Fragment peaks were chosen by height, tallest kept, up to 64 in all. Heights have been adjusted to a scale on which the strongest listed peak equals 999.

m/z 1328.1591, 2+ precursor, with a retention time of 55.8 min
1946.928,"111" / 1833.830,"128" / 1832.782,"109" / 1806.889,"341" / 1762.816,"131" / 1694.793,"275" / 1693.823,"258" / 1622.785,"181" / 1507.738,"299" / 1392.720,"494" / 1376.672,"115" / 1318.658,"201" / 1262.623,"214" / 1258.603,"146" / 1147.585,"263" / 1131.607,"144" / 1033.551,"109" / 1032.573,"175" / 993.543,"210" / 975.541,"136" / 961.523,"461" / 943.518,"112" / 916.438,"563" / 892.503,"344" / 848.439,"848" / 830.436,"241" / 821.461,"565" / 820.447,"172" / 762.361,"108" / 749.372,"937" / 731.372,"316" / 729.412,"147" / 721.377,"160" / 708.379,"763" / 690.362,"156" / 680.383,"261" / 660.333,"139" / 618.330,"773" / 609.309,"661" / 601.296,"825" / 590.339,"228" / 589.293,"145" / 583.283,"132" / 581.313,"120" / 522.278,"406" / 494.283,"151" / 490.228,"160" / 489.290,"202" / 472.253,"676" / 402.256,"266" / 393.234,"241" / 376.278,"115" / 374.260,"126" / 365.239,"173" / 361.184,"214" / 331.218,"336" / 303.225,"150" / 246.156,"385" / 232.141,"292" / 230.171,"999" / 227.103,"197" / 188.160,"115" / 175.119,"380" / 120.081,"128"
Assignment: (tmt)-TASEMVLADDNFSTIVAAVEEGR with an M+1 precursor
Estimated confidence: fairly confident, 90%
Mods: a TMT 6/10/11-plex tag on the N-terminus
Chemical formula: C110[13C]4H185N28[15N]O41S
Intensity explained: 57%
Bond coverage: 21 of 22
Fragment annotation:
y1 +R	175.12
y2 +G	232.14
y3 +E	361.18
y4 +E	490.23
y5 +V	589.29
y6 +A	660.33
y7 +A	731.37
y8 +V	830.44
y9 +I	943.52
y11 +ST	1131.61
y13 +NF	1392.72
y14 +D	1507.74
y15 +D	1622.79
y16 +A	1693.82
y17 +L	1806.89
b1 +(tmt)-T	331.22
b2 +A	402.26
b3 +S	489.29
b4 +E	618.33
b5 +M	749.37
b6 +V	848.44
b7 +L	961.52
b8 +A	1032.57
b9 +D	1147.59
b10 +D	1262.62
b11 +N	1376.67
b14-NH3	1694.79
a1	303.23
a2	374.26
a4	590.34
a5	721.38
a6	820.45
precursor-H2O^2+	1318.66
imm(F)	120.08
intact tag	230.17

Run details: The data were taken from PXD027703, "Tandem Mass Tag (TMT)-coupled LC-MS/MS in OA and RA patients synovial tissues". The material is from Homo sapiens. Experimental condition: run type: fraction series; material: synovial tissue; mixed groups: rheumatoid arthritis pools and osteoarthritis pools; extract: high pH reversed-phase peptide fraction. Proteins were subjected to digestion with trypsin. These are HCD spectra acquired on Q Exactive.